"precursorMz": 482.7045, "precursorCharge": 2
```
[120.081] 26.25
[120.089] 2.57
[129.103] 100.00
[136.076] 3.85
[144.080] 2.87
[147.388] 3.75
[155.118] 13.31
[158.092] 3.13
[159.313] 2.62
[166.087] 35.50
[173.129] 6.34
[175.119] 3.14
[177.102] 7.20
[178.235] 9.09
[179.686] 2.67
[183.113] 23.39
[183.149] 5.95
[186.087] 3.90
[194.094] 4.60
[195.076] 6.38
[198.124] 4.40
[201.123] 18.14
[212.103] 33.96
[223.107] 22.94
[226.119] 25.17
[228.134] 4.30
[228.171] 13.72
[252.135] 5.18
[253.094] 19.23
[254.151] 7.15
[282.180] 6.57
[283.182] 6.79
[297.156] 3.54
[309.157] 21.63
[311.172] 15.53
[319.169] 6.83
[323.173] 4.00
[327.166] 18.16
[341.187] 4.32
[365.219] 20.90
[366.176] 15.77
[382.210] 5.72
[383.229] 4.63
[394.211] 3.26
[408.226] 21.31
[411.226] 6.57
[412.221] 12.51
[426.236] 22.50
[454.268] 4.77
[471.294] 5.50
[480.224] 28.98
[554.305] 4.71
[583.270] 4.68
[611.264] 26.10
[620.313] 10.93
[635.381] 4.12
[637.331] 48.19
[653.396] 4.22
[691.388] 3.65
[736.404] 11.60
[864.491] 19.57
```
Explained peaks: 166.09 (y1 +F); 223.11 (y2 +G); 253.09 (b2 +DH); 366.18 (b3 +I); 480.22 (b4 +N); 611.26 (b5 +M); 583.27 (a5); 120.08 (Imm-F)
Proposed sequence: DHINMMGF
Match probability: 0.98
Lower-ranked matches: n/a
Calculated monoisotopic mass: 963.3943 Da
Backbone bonds with an ion: 6 of 7
Peptide ends: one end was not made by the enzyme
Order not fixed by the main ion series: D1-H2

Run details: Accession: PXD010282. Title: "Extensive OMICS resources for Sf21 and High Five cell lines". The study covers Spodoptera frugiperda and Trichoplusia ni. Experimental condition: strain: High Five; material: cells; extract: tryptic peptides, high pH reversed-phase prefractionated; method: MaxQuant Andromeda peak list, HCD FTMS. enzyme=trypsin. Fragment m/z values are singly charged equivalents where a charge could be assigned, and as recorded otherwise.